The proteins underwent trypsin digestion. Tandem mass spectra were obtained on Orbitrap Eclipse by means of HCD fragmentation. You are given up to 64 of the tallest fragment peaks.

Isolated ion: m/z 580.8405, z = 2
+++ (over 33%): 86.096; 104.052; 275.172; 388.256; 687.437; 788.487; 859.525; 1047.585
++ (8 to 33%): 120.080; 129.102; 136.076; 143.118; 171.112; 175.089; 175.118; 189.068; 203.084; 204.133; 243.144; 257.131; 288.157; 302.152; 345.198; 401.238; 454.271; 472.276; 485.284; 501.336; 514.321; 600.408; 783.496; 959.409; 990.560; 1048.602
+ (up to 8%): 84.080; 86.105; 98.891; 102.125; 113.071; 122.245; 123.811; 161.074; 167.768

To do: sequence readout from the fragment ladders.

Precursor neutral mass is 1159.666 Da (m/z 580.8405, charge state 2+).

y series (read from the C-terminus; start 19.018, water plus a proton):
y2 204.133: +185.115 = a mass that would fit G + K
y3 275.172: +71.039 = A
y4 388.256: +113.084 = L/I
y5 501.336: +113.080 = L/I
y6 600.408: +99.072 = V
y7 687.437: +87.029 = S
y8 788.487: +101.050 = T
y9 859.525: +71.038 = A
y10 990.560: +131.035 = M
y11 1047.585: +57.025 = G
From the last y ion to the intact peptide (MH+): 113.09 = L/I

The b series goes from the N-terminus, and its starting value is a proton (1.007):
b2 171.112: +170.105 = a mass that would fit A + V, or G + L/I
b3 302.152: +131.040 = M

From these steps alone: LGMATSVLLA<gap 185.115>. Leu and Ile weigh the same, so both are written L.

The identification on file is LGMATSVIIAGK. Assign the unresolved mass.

- GK: calculated 185.116, observed 185.115
The whole peptide comes to 1159.663 Da, against 1159.666 measured.

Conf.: 0.99
Assigned peaks: 84.080 = K-NH3 immonium | 86.096 = L/I immonium | 104.052 = M immonium | 129.102 = y1-H2O | 143.118 = a2 | 161.074 = internal GM-CO | 171.112 = b2 | 175.089 = internal MA-CO | 189.068 = internal GM | 203.084 = internal MA | 204.133 = y2 | 275.172 = y3 | 288.157 = internal TSV | 302.152 = b3 | 388.256 = y4 | 401.238 = internal TSVI | 501.336 = y5 | 600.408 = y6 | 687.437 = y7 | 788.487 = y8 | 859.525 = y9 | 990.560 = y10 | 1047.585 = y11